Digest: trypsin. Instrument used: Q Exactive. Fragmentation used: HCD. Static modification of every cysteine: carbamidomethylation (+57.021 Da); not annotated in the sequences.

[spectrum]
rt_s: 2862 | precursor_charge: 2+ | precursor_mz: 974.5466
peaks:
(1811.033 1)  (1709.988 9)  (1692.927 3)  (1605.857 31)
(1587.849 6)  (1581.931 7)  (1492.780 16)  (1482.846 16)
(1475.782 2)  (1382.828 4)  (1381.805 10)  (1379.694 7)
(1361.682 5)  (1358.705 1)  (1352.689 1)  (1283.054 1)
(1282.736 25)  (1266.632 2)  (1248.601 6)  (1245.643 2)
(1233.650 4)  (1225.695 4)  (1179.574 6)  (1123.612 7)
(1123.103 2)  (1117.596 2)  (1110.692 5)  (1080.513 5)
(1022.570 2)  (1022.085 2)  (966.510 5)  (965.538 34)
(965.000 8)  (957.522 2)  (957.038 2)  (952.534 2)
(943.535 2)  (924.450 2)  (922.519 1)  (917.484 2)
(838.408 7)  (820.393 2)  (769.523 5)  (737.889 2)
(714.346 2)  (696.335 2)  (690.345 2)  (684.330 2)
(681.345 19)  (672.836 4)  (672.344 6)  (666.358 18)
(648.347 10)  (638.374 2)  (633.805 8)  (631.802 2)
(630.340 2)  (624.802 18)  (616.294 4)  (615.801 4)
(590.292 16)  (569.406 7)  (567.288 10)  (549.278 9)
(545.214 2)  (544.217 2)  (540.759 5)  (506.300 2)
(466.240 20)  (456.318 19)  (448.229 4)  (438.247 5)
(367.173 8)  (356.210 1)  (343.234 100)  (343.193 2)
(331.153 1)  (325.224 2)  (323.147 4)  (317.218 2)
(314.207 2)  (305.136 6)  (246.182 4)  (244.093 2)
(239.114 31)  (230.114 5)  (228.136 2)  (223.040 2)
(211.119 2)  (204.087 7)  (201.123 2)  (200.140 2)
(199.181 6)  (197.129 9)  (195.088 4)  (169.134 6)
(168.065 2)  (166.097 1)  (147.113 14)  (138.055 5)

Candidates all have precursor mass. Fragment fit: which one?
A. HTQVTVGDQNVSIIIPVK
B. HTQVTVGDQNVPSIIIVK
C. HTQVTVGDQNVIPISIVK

Which one? A, HTQVTVGDQNVSIIIPVK. The b and y ions that match come to 28 for A, 21 for B and 21 for C.

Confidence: very high, 99%
Ions assigned: 147.11 = y1, 169.13 = int(PV-CO), 197.13 = int(PV), 200.14 = int(QV-CO), 201.12 = int(VT), 211.12 = a2, 228.14 = int(QV), 230.11 = int(TQ), 239.11 = b2, 244.09 = int(DQ), 246.18 = y2, 314.21 = int(SII), 325.22 = y3-H2O, 343.23 = y3, 367.17 = b3, 438.25 = a4, 448.23 = b4-H2O, 456.32 = y4, 466.24 = b4, 540.76 = b10²⁺, 549.28 = b5-H2O, 567.29 = b5, 569.41 = y5, 590.29 = b11²⁺, 624.80 = b12-H2O²⁺, 633.81 = b12²⁺, 648.35 = b6-H2O, 666.36 = b6, 681.35 = b13-H2O²⁺, 690.35 = b13²⁺, 737.89 = b14-H2O²⁺, 769.52 = y7, 820.39 = b8-H2O, 838.41 = b8, 965.54 = precursor-H2O²⁺, 1080.51 = b10, 1110.69 = y10, 1179.57 = b11, 1248.60 = b12-H2O, 1282.74 = y12, 1361.68 = b13-H2O, 1379.69 = b13, 1381.81 = y13, 1482.85 = y14, 1492.78 = b14, 1581.93 = y15, 1587.85 = b15-H2O, 1605.86 = b15, 1709.99 = y16, 1811.03 = y17